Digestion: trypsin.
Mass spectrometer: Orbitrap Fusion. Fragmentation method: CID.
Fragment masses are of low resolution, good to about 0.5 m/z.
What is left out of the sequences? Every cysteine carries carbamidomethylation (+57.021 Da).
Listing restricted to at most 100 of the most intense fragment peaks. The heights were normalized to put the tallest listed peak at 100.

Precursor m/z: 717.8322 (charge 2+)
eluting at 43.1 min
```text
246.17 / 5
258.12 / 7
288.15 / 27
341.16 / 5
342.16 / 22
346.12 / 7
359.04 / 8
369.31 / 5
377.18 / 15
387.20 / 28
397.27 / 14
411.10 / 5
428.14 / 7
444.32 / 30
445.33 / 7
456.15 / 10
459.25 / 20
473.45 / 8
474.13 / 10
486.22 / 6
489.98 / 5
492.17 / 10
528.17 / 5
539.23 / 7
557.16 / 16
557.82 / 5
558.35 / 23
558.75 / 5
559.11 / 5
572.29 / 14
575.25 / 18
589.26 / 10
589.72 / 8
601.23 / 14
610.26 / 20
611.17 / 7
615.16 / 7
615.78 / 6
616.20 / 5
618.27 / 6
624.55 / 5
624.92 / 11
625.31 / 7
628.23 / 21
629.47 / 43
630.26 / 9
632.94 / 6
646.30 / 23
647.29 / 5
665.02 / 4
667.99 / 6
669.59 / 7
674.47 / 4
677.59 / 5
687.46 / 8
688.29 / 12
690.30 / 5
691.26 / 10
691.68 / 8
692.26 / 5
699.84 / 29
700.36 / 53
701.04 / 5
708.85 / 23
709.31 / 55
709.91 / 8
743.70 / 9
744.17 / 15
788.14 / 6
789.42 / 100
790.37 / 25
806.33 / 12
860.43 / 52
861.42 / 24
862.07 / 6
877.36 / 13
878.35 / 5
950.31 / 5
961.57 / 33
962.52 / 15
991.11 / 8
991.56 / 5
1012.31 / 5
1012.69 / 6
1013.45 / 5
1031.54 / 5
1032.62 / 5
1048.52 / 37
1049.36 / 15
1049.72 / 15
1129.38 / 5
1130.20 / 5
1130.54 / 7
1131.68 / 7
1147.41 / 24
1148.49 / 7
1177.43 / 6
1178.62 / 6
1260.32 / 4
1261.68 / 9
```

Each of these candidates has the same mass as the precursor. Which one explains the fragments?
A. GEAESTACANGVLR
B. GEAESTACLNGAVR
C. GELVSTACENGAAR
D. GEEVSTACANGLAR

GEAESTACANGVLR, listed as A.

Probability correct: 99%
Peak labels: 258.12 is b3, 288.15 is y2, 387.20 is b4 or y3, 444.32 is y4, 445.33 is y4 13C, 456.15 is b5-H2O, 474.13 is b5, 557.16 is b6-H2O, 558.35 is y5, 575.25 is b6, 589.26 is y11^2, 618.27 is a7, 624.92 is y12^2, 628.23 is b7-H2O, 629.47 is y6, 646.30 is b7, 647.29 is b7 13C, 709.31 is parent-H2O^2, 789.42 is y7, 790.37 is y7 13C, 806.33 is b8, 860.43 is y8, 861.42 is y8 13C, 877.36 is b9, 878.35 is b9 13C, 961.57 is y9, 962.52 is y9 13C, 1048.52 is y10, 1049.36 is y10 13C, 1129.38 is b12-H2O, 1130.20 is b12-H2O 13C, 1130.54 is b12-NH3, 1147.41 is b12, 1148.49 is b12 13C